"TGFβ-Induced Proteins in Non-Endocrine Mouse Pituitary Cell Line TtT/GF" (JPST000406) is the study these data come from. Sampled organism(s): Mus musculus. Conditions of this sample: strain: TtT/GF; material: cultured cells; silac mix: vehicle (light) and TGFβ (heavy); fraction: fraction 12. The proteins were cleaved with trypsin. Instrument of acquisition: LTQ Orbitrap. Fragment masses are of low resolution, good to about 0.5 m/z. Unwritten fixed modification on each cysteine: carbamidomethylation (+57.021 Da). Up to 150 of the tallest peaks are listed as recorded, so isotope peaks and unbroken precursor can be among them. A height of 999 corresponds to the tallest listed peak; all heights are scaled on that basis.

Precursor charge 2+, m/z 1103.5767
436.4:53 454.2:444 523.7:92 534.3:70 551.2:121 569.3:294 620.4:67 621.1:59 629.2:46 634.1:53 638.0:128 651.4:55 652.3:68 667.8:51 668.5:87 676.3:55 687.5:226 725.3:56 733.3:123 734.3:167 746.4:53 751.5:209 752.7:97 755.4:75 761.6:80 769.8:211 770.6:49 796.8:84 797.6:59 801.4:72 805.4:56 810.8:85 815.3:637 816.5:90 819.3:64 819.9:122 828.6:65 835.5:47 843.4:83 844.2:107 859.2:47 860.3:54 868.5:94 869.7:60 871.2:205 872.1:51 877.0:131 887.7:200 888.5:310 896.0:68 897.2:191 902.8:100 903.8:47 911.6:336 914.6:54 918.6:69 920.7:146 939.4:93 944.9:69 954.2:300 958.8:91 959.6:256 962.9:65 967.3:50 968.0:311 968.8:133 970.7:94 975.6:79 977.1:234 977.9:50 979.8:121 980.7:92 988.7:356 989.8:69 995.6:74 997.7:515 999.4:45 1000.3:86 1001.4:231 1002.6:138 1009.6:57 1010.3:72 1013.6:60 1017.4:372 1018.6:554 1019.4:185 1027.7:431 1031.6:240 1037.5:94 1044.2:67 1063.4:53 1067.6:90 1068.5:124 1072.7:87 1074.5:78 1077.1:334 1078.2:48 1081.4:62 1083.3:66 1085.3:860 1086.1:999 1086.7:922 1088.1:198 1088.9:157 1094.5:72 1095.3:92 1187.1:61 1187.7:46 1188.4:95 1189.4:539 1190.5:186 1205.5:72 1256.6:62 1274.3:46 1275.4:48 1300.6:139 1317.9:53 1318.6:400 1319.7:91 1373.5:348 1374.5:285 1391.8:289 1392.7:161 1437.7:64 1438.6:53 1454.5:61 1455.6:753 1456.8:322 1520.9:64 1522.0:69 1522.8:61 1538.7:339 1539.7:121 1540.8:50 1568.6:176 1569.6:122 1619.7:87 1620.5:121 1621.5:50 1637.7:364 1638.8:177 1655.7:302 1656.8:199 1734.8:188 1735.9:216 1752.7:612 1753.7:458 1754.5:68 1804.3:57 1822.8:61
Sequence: LVSNHSLHETSSVFVDSLTK[+6.0201] (99%)
PTMs: a heavy SILAC label on K20
Chemical formula: C90[13C]6H154N26O33
Share of listed intensity explained: 41%
Backbone bonds with an ion: 14 of 19
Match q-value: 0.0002
Source protein: Filamin-A (Flna, Q8BTM8)
Species: Mus musculus
Residues the ladder does not order: L1-V2, N4-H5, T10-S11, S17-L18, T19-K20
Peak labels: 1455.6 = y13; 815.3 = y7; 1752.7 = b16; 1189.4 = y11; 997.7 = y18^2; 1753.7 = b16 iso1; 454.2 = y4; 1318.6 = y12; 1017.4 = b9; 1637.7 = b15; 1538.7 = b14; 1456.8 = y13 iso1; 1655.7 = y15; 954.2 = y17^2; 569.3 = y5; 977.1 = b18^2; 1001.4 = y9; 1735.9 = b16-H2O iso1; 769.8 = b14^2; 1656.8 = y15 iso1; 1734.8 = b16-H2O; 1190.5 = y11 iso1; 1568.6 = y14; 734.3 = b7-NH3; 1300.6 = y12-H2O; 1002.6 = y9 iso1; 733.3 = b7-H2O; 1569.6 = y14 iso1; 551.2 = b5; 1539.7 = b14 iso1; 1188.4 = b11-NH3; 1319.7 = y12 iso1; 816.5 = y7 iso1; 1619.7 = b15-H2O; 1000.3 = b9-NH3; 1094.5 = parent-H2O^2; 1205.5 = b11; 534.3 = b5-NH3; 620.4 = b6-H2O; 1437.7 = y13-H2O; 1822.8 = b17-NH3; 914.6 = y8; 860.3 = a8; 999.4 = b9-H2O